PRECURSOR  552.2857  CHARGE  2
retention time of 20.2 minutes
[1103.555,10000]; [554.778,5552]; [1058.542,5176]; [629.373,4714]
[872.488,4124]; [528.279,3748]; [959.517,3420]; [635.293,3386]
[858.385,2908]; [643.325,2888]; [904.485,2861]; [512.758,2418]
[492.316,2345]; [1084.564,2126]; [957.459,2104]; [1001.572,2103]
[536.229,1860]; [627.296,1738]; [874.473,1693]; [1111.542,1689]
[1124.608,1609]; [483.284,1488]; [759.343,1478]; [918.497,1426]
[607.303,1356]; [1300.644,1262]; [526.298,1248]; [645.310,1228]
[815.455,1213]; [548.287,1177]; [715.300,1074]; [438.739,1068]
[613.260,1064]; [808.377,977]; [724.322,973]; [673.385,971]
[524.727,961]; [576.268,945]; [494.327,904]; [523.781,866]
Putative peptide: (cam)-SSGWHFVVK [0.55]; or none of these [0.45]
Measured neutral mass: 1102.557 Da
Peak assignments:
1103.555,p
629.373,y5
872.488,y7
959.517,y8
858.385,b7
492.316,y4
957.459,b8
815.455,y6

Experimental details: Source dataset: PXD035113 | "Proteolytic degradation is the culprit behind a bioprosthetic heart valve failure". Source species: Homo sapiens. Digestion was done with trypsin. For these measurements the instrument was maXis.